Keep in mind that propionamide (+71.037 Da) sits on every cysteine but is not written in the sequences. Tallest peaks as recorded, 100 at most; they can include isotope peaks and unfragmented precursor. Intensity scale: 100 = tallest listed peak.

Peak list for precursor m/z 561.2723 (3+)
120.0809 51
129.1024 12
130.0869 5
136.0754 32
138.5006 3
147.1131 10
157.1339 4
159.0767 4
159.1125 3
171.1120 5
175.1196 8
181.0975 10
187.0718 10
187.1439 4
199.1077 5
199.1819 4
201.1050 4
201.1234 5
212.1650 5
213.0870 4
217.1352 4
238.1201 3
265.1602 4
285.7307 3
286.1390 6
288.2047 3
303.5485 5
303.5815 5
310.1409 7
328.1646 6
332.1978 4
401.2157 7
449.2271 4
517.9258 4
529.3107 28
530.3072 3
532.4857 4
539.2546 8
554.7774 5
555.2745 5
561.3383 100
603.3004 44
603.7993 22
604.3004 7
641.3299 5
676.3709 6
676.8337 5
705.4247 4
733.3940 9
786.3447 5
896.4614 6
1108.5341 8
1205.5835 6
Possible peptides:
#1 MPTFPPDYGFPERK	confident
PTMs: none | Measured neutral mass: 1680.795 Da
Assigned peaks: 120.0809 (immonium F) | 129.1024 (y1-H2O) | 130.0869 (y1-NH3) | 136.0754 (immonium Y) | 147.1131 (y1) | 171.1120 (int. PT-CO) | 181.0975 (int. PT-H2O) | 199.1077 (int. PT) | 201.1050 (a2) | 213.0870 (int. PD) | 265.1602 (y4++) | 310.1409 (int. PPD) | 529.3107 (y4) | 554.7774 (y9++) | 555.2745 (y9++ iso1) | 603.3004 (y10++) | 603.7993 (y10++ iso1) | 604.3004 (y10++ iso2) | 676.3709 (y5) | 676.8337 (y11++) | 733.3940 (y6) | 786.3447 (b7) | 896.4614 (y7) | 1108.5341 (y9) | 1205.5835 (y10)

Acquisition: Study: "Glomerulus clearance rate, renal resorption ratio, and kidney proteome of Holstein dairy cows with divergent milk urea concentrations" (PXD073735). In terms of species, the sample is from Bos taurus. Recorded for this sample: strain: German Holstein; material: kidney cortex and medulla; medium: total mixed ration, 15% crude protein. The protein sample was treated with trypsin for digestion. The instrument used was Q Exactive HF.